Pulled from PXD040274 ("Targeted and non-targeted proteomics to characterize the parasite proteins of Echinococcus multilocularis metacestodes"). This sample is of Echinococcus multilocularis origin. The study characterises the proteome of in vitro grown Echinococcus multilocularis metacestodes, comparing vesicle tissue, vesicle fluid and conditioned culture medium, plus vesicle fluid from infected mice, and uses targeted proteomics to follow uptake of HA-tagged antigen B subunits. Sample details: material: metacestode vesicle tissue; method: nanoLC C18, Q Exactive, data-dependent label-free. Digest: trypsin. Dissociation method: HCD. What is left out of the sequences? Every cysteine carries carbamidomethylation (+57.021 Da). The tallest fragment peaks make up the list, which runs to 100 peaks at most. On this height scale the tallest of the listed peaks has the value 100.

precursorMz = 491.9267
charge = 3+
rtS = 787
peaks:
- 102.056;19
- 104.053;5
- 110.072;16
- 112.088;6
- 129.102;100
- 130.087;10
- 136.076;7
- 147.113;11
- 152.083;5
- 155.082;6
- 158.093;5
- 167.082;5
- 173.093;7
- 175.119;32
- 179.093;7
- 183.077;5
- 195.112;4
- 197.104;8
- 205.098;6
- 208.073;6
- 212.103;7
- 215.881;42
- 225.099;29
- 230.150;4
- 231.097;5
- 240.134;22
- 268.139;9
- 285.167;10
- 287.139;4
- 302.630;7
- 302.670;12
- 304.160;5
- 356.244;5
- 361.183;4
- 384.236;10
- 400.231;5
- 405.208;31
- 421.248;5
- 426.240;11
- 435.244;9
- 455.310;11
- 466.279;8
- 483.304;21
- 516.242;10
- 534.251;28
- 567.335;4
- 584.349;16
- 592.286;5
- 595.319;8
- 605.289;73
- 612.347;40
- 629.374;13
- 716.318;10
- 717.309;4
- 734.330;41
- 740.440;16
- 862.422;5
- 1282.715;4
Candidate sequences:
1. QRVVEKEAETER	99%
Calculated mass: 1472.7583 Da
Explained intensity: 55%
Bonds covered: 10 of 11
From protein: Erlin 1 (EmuJ_000930000, A0A068Y9Z1)
Location: 203-214
Precursor neutral mass: 1472.758 Da
Fragment annotation:
102.056,imm E
112.088,imm R-NH3
158.093,y1-NH3
175.119,y1
231.097,internal-ET
268.139,b2-NH3
285.167,b2
304.160,y2
356.244,a3
384.236,b3
405.208,y3
426.240,b7-H2O²⁺
435.244,b7²⁺
455.310,a4
466.279,b4-NH3
483.304,b4
516.242,y4-H2O
534.251,y4
584.349,a5
595.319,b5-NH3
605.289,y5
612.347,b5
716.318,y6-H2O
717.309,y6-NH3
734.330,y6
740.440,b6
862.422,y7